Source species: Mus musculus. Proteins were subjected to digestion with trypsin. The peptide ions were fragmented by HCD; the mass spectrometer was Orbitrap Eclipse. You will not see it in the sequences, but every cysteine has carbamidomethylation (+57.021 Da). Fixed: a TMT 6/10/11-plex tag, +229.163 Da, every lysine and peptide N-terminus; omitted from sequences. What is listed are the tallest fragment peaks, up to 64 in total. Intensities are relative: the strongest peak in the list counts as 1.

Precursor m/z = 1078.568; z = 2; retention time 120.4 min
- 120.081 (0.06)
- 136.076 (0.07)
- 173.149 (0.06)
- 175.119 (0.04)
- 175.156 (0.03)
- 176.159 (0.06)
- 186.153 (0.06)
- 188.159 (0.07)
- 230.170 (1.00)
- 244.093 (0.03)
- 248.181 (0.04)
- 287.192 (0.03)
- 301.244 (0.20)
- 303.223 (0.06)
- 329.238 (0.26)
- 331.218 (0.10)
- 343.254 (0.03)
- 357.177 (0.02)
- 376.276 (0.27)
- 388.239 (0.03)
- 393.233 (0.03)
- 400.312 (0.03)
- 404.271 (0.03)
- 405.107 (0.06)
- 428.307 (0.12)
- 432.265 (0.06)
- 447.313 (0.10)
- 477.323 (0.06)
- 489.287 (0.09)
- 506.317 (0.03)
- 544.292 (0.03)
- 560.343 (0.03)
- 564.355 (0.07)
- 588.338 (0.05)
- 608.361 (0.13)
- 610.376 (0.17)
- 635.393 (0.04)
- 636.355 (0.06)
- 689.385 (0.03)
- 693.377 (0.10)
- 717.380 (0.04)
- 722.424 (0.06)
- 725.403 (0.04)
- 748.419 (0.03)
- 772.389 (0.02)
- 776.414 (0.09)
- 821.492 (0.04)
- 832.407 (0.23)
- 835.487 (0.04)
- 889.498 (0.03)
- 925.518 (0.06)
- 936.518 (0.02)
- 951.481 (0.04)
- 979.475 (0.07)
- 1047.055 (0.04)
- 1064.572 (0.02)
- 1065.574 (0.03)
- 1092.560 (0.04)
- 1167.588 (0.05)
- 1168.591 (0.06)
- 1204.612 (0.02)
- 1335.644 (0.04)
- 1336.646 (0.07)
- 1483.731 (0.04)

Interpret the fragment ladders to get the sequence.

The uncharged mass of the precursor at m/z 1078.568 (2+) is 2155.121 Da.

y ions in order from the C-terminus, measured from water plus a proton (19.018):
y1 376.276: +357.258 = K(+229.16)
y2 477.323: +101.047 = T
y3 564.355: +87.032 = S
y4 635.393: +71.038 = A
y5 722.424: +87.031 = S
y6 821.492: +99.068 = V
y7 936.518: +115.026 = D
y8 1064.572: +128.054 = Q
What is left from the last y ion to MH+: 1091.56 = an open gap

From the N-terminus, the b series, with one proton (1.007) as its origin:
b1 329.238: +328.231 = V with the terminal +229.16
b2 428.307: +99.069 = V
b3 588.338: +160.031 = C(+57.02)
b4 717.380: +129.042 = E
b5 832.407: +115.027 = D
b6 979.475: +147.068 = F
b7 1092.560: +113.085 = L/I
b9 1335.644: +243.084 = perhaps D + Q, or E + N, or G + W (order unknown)

Peptide: VVCEDFLQDVSASTK | calculated mass: 2155.124 Da. The ladders do not distinguish L from I.

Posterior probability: 99%
Assignments:
* 120.081 = immonium F
* 230.170 = tag ion
* 301.244 = a1
* 329.238 = b1
* 357.177 = LQD internal
* 376.276 = y1
* 400.312 = a2
* 405.107 = CED internal
* 428.307 = b2
* 477.323 = y2
* 560.343 = a3
* 564.355 = y3
* 588.338 = b3
* 635.393 = y4
* 689.385 = a4
* 717.380 = b4
* 722.424 = y5
* 821.492 = y6
* 832.407 = b5
* 936.518 = y7
* 951.481 = a6
* 979.475 = b6
* 1064.572 = y8
* 1065.574 = y8 M+1
* 1092.560 = b7
* 1335.644 = b9
Probably co-isolated: TTGFGM(ox)IYDSLDYAK (2+), giving b2 432.265, y2 447.313, b3 489.287, y3 610.376, b4 636.355, b5 693.377, y4 725.403, y6 925.518